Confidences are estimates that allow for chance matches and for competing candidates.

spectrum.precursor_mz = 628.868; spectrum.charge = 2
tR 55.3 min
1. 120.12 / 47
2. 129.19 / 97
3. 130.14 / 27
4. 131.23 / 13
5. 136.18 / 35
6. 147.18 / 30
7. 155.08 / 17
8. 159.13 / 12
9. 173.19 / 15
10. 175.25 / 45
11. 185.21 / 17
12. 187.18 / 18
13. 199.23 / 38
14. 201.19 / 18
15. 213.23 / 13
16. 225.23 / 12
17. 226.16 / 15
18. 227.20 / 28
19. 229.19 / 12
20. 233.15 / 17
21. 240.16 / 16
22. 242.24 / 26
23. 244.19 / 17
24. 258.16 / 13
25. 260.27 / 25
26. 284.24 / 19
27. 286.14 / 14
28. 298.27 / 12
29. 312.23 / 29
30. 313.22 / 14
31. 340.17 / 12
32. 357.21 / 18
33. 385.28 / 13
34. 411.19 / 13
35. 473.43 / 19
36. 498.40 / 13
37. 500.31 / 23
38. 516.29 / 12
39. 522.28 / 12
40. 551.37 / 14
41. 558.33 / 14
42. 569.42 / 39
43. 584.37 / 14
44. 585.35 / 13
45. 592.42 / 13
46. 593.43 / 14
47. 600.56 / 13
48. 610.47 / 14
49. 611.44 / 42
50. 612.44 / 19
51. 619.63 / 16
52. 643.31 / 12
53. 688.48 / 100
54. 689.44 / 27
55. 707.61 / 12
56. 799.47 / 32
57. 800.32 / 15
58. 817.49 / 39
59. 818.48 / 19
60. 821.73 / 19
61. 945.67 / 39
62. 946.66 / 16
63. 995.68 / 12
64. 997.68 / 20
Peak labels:
  147.18 y1
  260.27 y2
  688.48 y6
  817.49 y7
  945.67 y8
  473.43 y8²⁺
  199.23 b2
  312.23 b3
  569.42 b5
  997.68 b9
  129.19 y1-H2O
  242.24 y2-H2O
  551.37 b5-H2O
  284.24 a3
  120.12 immonium F
  689.44 y6 M+1
  818.48 y7 M+1
  946.66 y8 M+1
Best candidate: [+27.9949]-VALKEPPSFIK
P(correct): 80%

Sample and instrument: The sample under study is from Homo sapiens. The sample: material: skeletal muscle biopsy; clinical group: healthy (no neuromuscular disorder); extract: whole tissue protein lysate, tryptic digest. The peptides come from proteins digested with trypsin. Instrument: Orbitrap Fusion Lumos (fragmentation by HCD). MS2 resolution: low (0.5 m/z tolerance).